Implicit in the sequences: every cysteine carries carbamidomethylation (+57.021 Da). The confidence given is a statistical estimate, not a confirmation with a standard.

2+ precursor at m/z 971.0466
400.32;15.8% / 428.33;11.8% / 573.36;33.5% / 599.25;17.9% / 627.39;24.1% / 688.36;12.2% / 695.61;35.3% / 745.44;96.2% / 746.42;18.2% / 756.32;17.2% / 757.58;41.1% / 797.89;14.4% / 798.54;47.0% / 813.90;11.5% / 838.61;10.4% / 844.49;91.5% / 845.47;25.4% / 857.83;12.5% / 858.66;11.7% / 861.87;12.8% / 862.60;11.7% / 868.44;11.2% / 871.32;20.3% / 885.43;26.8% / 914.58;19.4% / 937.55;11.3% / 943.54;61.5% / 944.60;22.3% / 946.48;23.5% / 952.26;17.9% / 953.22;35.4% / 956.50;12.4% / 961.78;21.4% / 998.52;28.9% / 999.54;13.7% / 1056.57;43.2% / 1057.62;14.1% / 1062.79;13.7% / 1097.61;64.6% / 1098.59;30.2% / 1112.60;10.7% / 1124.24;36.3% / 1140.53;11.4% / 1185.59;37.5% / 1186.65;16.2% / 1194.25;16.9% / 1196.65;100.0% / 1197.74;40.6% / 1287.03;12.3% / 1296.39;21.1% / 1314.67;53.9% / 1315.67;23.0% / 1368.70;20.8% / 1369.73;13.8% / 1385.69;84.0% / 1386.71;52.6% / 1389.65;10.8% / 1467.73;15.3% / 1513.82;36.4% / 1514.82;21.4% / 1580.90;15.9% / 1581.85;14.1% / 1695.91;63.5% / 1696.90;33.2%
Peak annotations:
400.32 a4
428.33 b4
573.36 y5
627.39 b6
688.36 y6
745.44 y7
746.42 y7 13C
756.32 b7
757.58 y14^2
813.90 y15^2
844.49 y8
845.47 y8 13C
868.44 b8-NH3
885.43 b8
914.58 y17^2
943.54 y9
944.60 y9 13C
998.52 b9
999.54 b9 13C
1056.57 y10
1057.62 y10 13C
1097.61 b10
1098.59 b10 13C
1185.59 y11
1186.65 y11 13C
1196.65 b11
1197.74 b11 13C
1314.67 y12
1315.67 y12 13C
1368.70 b13
1369.73 b13 13C
1385.69 y13
1386.71 y13 13C
1467.73 b14
1513.82 y14
1514.82 y14 13C
1580.90 b15
1581.85 b15 13C
1695.91 b16
1696.90 b16 13C
Best match: ISNIKAEELVVGDVIDVK
Match confidence: 99%
Mods: none
Monoisotopic mass: 1940.0830 Da
Precursor mass error: -2.2 ppm
Intensity explained: 75%
Backbone bonds with an ion: 15 of 17
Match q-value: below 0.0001

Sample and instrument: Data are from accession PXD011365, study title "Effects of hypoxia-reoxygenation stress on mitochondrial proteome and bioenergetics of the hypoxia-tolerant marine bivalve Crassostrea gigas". The biological material was derived from Magallana gigas. Experimental condition: material: gill mitochondria; extract: phosphoprotein-enriched mitochondrial proteins. The digest was prepared with trypsin. The fragment scans are low resolution (about ±0.5 m/z).